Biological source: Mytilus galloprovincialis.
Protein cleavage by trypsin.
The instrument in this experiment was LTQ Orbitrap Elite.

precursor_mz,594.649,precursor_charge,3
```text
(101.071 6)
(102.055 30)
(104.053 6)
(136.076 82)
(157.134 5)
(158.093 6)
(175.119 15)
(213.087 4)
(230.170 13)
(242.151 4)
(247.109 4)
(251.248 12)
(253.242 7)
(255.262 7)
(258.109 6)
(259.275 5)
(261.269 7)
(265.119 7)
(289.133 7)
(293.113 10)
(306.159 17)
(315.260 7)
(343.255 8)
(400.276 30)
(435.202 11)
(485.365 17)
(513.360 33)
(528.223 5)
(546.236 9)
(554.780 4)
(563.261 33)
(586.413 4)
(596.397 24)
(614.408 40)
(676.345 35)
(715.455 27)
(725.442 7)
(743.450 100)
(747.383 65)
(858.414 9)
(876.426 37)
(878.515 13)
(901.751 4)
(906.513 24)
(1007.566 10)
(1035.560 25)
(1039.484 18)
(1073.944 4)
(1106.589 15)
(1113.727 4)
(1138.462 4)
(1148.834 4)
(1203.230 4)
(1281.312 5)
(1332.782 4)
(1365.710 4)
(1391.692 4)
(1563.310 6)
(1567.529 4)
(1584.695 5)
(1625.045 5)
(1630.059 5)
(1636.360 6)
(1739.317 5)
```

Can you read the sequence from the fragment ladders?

With a charge of 3+, the precursor at m/z 594.649 amounts to 1780.925 Da as a neutral molecule.

The y series goes from the C-terminus, and its starting value is water plus a proton (19.018):
y1 175.119: +156.101 = R
y2 306.159: +131.040 = M
y3 435.202: +129.043 = E
y4 563.261: +128.059 = Q
y5 676.345: +113.084 = L/I
y6 747.383: +71.038 = A
y7 876.426: +129.043 = E
y8 1039.484: +163.058 = Y
Last y -> MH+ (whole peptide): 742.45 = a stretch of undetermined residues

b ladder from the N-terminus, baseline proton = 1.007:
b1 343.255: +342.248 = L/I with the terminal +229.16
b2 400.276: +57.021 = G
b3 513.360: +113.084 = L/I
b4 614.408: +101.048 = T
b5 743.450: +129.042 = E
b6 906.513: +163.063 = Y
b7 1035.560: +129.047 = E
b8 1106.589: +71.029 = A

Spectrum assigned to [+229.1629]-LGLTEYEAIQEMR (calc. 1780.923 Da). The masses do not tell L from I, so that choice is not read from the ladders.

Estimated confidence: firm, 99%
Assigned peaks: 175.119: y1, 306.159: y2, 435.202: y3, 563.261: y4, 676.345: y5, 747.383: y6, 876.426: y7, 1039.484: y8, 343.255: b1, 400.276: b2, 513.360: b3, 614.408: b4, 743.450: b5, 906.513: b6, 1035.560: b7, 1106.589: b8, 158.093: y1-NH3, 289.133: y2-NH3, 546.236: y4-NH3, 858.414: y7-H2O, 596.397: b4-H2O, 725.442: b5-H2O, 315.260: a1, 485.365: a3, 586.413: a4, 715.455: a5, 878.515: a6, 1007.566: a7, 242.151: internal IQ, 258.109: internal QE, 265.119: internal EY-CO, 293.113: internal EY, 101.071: Imm-Q, 102.055: Imm-E, 104.053: Imm-M, 136.076: Imm-Y, 230.170: cleaved tag